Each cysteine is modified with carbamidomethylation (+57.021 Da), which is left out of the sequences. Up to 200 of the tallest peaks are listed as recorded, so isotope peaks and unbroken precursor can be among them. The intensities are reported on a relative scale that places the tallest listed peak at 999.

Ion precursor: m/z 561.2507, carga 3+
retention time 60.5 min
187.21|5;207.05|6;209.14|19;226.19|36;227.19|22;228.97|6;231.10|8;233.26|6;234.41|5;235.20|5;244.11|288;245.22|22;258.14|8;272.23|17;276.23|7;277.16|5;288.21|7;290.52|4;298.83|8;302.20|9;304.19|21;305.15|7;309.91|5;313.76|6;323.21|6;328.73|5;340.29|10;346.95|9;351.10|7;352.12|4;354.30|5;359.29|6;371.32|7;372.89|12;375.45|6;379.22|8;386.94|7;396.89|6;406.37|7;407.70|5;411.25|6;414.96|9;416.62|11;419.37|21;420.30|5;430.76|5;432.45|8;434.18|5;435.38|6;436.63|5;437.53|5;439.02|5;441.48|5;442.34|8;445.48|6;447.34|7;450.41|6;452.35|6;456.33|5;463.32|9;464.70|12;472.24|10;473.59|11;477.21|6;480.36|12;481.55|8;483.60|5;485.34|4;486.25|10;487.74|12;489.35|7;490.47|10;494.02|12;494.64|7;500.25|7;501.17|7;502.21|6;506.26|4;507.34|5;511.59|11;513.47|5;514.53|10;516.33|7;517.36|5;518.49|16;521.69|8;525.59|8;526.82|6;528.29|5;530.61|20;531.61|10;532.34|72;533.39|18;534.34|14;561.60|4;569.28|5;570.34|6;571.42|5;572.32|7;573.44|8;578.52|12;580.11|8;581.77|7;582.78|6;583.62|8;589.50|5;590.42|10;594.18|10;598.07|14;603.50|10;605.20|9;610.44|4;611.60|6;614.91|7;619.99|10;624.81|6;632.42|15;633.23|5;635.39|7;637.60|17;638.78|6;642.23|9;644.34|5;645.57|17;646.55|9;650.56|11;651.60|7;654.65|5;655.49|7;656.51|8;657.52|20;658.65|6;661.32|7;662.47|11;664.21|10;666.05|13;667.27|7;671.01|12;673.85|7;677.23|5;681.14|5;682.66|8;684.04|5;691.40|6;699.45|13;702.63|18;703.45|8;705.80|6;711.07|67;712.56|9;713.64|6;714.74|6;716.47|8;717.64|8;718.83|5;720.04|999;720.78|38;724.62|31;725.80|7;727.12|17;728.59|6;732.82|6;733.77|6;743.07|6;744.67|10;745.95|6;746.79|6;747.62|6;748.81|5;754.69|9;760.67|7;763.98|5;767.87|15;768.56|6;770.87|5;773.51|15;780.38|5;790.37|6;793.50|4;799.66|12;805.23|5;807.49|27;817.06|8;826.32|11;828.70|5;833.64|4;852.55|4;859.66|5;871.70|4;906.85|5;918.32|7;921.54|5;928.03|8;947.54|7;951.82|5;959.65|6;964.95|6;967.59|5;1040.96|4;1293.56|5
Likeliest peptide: FSFSGNTLVSSSADPK with a calcium ion in place of two protons (+37.947 Da); the site is not settled - 0.40
Neutral mass: 1680.730 Da
Explained peaks:
226.19  y2-18
244.11  y2
720.04  b14^2+
724.62  y14^2+

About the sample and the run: Species: Ovis aries. Experimental condition: strain: Ile-de-France; material: granulosa cells from preovulatory follicles; fraction: gel band 1. Digestion enzyme: trypsin. What were the spectra measured on? LTQ Orbitrap Velos. The fragment scans are low resolution (about ±0.5 m/z).